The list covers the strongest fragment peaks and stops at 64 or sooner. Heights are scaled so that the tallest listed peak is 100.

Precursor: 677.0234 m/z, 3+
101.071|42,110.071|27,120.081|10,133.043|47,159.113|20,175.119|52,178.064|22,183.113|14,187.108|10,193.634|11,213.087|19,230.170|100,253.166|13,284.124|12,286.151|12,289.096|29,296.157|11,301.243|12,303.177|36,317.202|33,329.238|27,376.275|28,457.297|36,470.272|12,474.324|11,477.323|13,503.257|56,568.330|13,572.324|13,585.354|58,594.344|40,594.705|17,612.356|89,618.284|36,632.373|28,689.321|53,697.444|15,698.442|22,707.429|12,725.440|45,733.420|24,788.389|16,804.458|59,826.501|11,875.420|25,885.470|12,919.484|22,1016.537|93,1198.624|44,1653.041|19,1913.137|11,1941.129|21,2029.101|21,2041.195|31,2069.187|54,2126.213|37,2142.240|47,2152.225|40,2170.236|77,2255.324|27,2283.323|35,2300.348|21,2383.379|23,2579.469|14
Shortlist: {"[TMT6plex]-SPPTIC[Carbamidomethyl]QPDATGSSLLR": "99%"}
PTMs: a TMT 6/10/11-plex tag on the N-terminus and carbamidomethylation on C6
Explained intensity: 37%
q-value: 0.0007
Source protein: Liprin-beta-2 (PPFIBP2, Q8ND30)
Precursor neutral mass: 2028.048 Da
Residues the ladder does not order: P2-T4, G12-L16
Peak assignments: imm(Q) 101.071 | imm(C(cam)) 133.043 | y1 175.119 | cleaved tag 230.170 | int. PDA 284.124 | b1 317.202 | b4-H2O 594.344 | b4 612.356 | y6 632.373 | a5 697.444 | b5-H2O 707.429 | b5 725.440 | y7 733.420 | y8 804.458 | b6 885.470 | y9 919.484 | y10 1016.537

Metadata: Species sampled: Homo sapiens. Conditions of this sample: material: esophageal biopsy; multiplexed: Barrett's esophagus, paired adjacent normal and non-Barrett's control biopsies. Enzyme: trypsin. MS instrument: Q Exactive HF-X. Peaks come from MaxQuant's processed lists, in which most multiply charged fragments are given as 1+.